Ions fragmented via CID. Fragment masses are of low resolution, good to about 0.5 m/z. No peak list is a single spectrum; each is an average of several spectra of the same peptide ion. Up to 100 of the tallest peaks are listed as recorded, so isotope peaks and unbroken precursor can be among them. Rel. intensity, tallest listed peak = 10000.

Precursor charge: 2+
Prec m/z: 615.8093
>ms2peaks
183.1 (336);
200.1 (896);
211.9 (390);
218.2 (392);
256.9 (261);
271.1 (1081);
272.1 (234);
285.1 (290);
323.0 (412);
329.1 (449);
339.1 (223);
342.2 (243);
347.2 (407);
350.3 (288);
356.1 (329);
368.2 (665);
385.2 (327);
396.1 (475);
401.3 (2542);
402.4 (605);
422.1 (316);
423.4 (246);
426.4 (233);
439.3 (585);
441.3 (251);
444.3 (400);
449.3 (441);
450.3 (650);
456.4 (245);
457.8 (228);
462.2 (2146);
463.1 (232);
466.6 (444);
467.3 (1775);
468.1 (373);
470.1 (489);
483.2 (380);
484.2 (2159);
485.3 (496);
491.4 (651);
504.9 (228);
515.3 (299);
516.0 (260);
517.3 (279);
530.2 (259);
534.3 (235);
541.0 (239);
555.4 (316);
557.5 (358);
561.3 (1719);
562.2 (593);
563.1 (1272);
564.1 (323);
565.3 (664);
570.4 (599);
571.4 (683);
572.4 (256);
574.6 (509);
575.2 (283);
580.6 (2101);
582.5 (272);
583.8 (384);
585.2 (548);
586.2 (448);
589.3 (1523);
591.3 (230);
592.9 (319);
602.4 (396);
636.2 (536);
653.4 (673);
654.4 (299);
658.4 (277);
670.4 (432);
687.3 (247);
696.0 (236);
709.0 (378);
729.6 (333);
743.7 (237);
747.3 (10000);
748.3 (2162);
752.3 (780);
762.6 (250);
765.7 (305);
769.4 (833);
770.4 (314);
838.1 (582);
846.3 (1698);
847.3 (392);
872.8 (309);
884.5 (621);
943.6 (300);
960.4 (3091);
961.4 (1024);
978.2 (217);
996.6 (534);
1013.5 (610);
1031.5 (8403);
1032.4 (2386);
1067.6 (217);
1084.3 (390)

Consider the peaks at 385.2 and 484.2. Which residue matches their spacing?
That is a gap of 99.0, so it matches valine (V) (residue mass 99.1).

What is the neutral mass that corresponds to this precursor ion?
M = (m/z − 1.00728) × 2 = 1229.604 Da.

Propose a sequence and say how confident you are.
* AQANVWVDEAK: 0.99

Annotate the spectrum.
183.1 b2-NH3, 200.1 b2, 218.2 y2, 271.1 b3, 347.2 y3, 368.2 b4-NH3, 385.2 b4, 462.2 y4, 463.1 y4 13C, 467.3 b5-NH3, 468.1 b5-NH3 13C, 484.2 b5, 485.3 b5 13C, 561.3 y5, 562.2 y5 13C, 580.6 y10^2, 670.4 b6, 747.3 y6, 748.3 y6 13C, 752.3 b7-NH3, 769.4 b7, 770.4 b7 13C, 846.3 y7, 847.3 y7 13C, 960.4 y8, 961.4 y8 13C, 1031.5 y9, 1032.4 y9 13C

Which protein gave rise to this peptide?
Uncharacterized methyltransferase C1347.09 (SPBC1347.09, O94628), residues 238 to 248.

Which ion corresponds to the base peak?
That peak, m/z 747.3, is y6: the last 6 residues (WVDEAK), charge 1+.

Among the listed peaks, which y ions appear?
y2, y3, y4, y5, y6, y7, y8, y9 and y10.